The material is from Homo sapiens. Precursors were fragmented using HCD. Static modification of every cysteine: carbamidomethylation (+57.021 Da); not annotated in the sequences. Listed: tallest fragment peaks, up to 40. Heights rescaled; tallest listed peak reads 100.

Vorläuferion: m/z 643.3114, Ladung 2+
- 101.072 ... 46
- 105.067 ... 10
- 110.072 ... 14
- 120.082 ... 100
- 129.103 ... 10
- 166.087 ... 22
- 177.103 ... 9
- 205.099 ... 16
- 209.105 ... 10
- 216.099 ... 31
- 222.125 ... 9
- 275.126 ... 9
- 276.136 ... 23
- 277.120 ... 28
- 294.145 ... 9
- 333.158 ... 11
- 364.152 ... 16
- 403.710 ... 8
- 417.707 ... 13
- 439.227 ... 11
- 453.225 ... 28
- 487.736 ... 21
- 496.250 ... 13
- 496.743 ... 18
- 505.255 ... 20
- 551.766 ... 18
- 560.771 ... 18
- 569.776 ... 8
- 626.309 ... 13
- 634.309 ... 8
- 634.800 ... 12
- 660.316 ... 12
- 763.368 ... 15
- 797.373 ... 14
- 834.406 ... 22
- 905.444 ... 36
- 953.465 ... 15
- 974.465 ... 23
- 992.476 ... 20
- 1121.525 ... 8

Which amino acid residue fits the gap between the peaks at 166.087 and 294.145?
The spacing of 128.058 matches glutamine (Q), whose residue mass is 128.059.

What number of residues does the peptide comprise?
Length: 12 residues.

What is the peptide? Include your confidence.
1. FGQGVHHAASQF [confident]

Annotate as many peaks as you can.
F immonium: 120.082
Q immonium: 101.072
b9: 905.444
int SQ: 216.099
y2-NH3: 277.120
b9++: 453.225
y2-H2O: 276.136
b10-H2O: 974.465
b8: 834.406
y1: 166.087
b10-H2O++: 487.736
b10: 992.476
b10++: 496.743
b11-H2O++: 551.766
b11++: 560.771
y3-NH3: 364.152
b2: 205.099
y9: 953.465
b7: 763.368
H immonium: 110.072
y7: 797.373
b6: 626.309
b8++: 417.707
y6: 660.316
precursor-NH3++: 634.800
b3: 333.158
int HA: 209.105
int HH: 275.126
y2: 294.145
a2: 177.103
y11++: 569.776
precursor-H2O++: 634.309
y11-NH3: 1121.525

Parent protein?
Suprabasin (SBSN, Q6UWP8), residues 350 to 361.